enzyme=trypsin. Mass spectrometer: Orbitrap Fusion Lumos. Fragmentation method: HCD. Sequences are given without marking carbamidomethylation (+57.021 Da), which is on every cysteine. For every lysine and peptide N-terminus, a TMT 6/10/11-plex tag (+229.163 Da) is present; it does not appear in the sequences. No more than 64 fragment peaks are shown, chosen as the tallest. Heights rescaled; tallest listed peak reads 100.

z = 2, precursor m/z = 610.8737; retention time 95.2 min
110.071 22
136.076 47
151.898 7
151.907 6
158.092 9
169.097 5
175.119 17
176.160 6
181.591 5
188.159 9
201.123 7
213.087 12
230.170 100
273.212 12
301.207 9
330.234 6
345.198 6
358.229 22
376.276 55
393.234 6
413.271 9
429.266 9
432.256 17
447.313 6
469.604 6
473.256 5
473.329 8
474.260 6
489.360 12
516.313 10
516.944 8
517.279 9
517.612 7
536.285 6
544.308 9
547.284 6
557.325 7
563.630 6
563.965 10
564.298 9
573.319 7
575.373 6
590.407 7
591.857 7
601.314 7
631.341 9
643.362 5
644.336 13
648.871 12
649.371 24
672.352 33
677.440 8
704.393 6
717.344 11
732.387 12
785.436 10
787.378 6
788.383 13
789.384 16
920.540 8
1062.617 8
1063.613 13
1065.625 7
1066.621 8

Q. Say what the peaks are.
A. cleaved tag at 230.170 | a1 at 273.212 | b1 at 301.207 | a2 at 330.234 | b2 at 358.229 | y1 at 376.276 | y2 at 489.360 | a3 at 516.313 | b3 at 544.308 | y3 at 590.407 | b4 at 631.341 | y4 at 677.440 | a5 at 704.393 | b5 at 732.387 | y6 at 920.540

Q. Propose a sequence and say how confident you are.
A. AGWSTIK (secure)

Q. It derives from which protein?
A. Mast cell expressed membrane protein 1 (A0A8D0XBG5), residues 168 to 174 (not unique: other genes encoding it, 6).

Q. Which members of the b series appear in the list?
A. b1, b2, b3, b4 and b5.

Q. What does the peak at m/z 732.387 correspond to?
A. That's b5 at m/z 732.387, in other words the first 5 residues (AGWST), charge 1+.

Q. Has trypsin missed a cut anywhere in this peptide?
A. None present.